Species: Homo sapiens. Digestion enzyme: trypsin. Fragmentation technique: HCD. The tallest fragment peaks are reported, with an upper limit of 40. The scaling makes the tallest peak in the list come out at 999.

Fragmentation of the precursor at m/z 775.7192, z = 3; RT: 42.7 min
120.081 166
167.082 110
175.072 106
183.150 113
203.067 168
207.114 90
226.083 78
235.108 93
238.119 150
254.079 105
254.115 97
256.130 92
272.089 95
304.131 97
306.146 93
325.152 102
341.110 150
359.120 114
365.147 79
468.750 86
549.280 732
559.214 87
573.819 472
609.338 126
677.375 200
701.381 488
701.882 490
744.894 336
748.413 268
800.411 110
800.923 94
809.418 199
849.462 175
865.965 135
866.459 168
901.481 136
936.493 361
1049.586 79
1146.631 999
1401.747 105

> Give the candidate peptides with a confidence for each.
DSSSFALESPSAPISTAKPNYR (very strong, 99%)

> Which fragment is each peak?
120.08 [immonium F], 175.07 [a(2)], 203.07 [b(2)], 207.11 [internal SF-CO], 235.11 [internal SF], 238.12 [internal PSA-H2O], 256.13 [internal PSA], 272.09 [b(3)-H2O], 306.15 [internal SFA], 359.12 [b(4)-H2O], 468.75 [y(8)++], 549.28 [y(4)], 573.82 [y(10)++], 609.34 [y(11)++], 677.38 [y(5)], 701.38 [y(13)++], 701.88 [y(13)++ isotope], 744.89 [y(14)++], 748.41 [y(6)], 800.41 [y(15)-H2O++], 809.42 [y(15)++], 849.46 [y(7)], 865.97 [y(16)++], 866.46 [y(16)++ isotope], 901.48 [y(17)++], 936.49 [y(8)], 1049.59 [y(9)], 1146.63 [y(10)], 1401.75 [y(13)]

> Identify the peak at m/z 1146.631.
The signal at m/z 1146.631 is annotated y(10): the last 10 residues (PISTAKPNYR), charge 1+.

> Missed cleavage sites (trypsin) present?
Missed sites: 0.

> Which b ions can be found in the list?
b2.